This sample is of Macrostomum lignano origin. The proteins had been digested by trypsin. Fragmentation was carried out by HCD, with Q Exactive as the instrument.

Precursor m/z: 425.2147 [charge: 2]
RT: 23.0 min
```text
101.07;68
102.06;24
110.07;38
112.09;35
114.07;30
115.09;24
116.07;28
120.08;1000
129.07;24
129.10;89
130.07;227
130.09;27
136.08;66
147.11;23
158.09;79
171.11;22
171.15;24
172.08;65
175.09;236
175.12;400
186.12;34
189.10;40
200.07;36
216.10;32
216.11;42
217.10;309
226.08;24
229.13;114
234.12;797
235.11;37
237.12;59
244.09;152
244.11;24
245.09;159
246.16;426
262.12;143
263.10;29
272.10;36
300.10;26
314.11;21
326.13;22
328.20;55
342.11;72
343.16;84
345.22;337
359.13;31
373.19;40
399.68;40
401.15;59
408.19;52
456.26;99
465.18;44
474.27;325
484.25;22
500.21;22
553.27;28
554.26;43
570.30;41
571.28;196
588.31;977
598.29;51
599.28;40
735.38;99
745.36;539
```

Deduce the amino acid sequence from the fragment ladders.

Precursor: m/z 425.2147; charge: 2+; neutral mass: 848.415 Da.

Reading the y ions from the C-terminus, with water plus a proton (19.018) as the start:
y1 175.12: +156.10 = R
y2 246.16: +71.04 = A
y3 345.22: +99.06 = V
y4 474.27: +129.05 = E
y5 588.31: +114.04 = N
y6 735.38: +147.07 = F
From the final y ion to the full peptide (MH+): 114.04 = N

The match is the peptide NFNEVAR. Its calculated mass is 848.414 Da.

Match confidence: 0.99
Assigned peaks:
immonium E	102.06
immonium R-NH3	112.09
immonium F	120.08
y1-NH3	158.09
int(VA)	171.11
y1	175.12
int(NE-CO)	216.10
int(NE-H2O)	226.08
y2-NH3	229.13
a2	234.12
int(NE)	244.09
b2-H2O	244.11
b2-NH3	245.09
y2	246.16
b2	262.12
y3-NH3	328.20
int(NEV)	343.16
y3	345.22
b3-NH3	359.13
y4-H2O	456.26
y4	474.27
y5-H2O	570.30
y5-NH3	571.28
y5	588.31
y6	735.38